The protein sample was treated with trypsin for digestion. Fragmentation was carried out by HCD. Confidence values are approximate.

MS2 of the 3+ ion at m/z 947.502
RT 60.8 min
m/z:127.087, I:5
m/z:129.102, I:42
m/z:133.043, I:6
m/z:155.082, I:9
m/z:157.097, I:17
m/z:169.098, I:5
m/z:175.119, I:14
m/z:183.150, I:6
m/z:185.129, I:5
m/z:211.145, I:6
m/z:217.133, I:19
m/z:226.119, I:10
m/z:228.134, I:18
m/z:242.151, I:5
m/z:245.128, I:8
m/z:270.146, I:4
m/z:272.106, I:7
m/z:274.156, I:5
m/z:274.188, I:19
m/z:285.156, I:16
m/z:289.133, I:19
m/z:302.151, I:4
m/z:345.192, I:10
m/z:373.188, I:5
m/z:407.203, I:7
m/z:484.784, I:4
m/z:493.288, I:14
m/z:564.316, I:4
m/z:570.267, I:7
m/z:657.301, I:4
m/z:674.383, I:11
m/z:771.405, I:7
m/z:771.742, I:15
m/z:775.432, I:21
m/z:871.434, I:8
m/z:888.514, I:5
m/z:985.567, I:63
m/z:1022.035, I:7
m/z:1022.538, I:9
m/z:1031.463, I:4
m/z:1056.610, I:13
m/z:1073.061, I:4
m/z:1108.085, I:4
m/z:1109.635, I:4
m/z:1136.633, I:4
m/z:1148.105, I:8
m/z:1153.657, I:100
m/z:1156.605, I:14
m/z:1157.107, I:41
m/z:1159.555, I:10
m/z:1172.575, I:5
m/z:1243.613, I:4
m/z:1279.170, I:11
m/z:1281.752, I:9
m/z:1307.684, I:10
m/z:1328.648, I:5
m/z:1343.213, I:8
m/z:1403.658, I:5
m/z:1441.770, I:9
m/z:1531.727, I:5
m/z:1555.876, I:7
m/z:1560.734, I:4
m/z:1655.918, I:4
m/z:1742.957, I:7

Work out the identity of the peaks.
y1 (175.119), y2 (274.188), y6 (674.383), y7 (775.432), y8 (888.514), y9 (985.567), y9^2+ (493.288), y10 (1056.610), y11 (1153.657), y12 (1281.752), y15 (1655.918), y16 (1742.957), y18^2+ (1022.035), y20^2+ (1108.085), y21^2+ (1156.605), b1 (157.097), b2 (228.134), b3 (285.156), y11-17 (1136.633), a1 (129.102), GP-28 internal (127.087), GP internal (155.082), PA internal (169.098), PL-28 internal (183.150), PL internal (211.145), PF-28 internal (217.133), AGP internal (226.119), PF internal (245.128), PAT internal (270.146), C[Carbamidomethyl]K internal (289.133), GPF internal (302.151), AGPF internal (373.188), PATH internal (407.203), PATHY internal (570.267), PATHYS internal (657.301), imm(C(cam)) (133.043), y18^2+ M+1 (1022.538)

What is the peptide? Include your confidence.
* [Carbamyl]-LAGPFPATHYSTLC[Carbamidomethyl]KPAPLTGTLEVR (almost certain, 99%)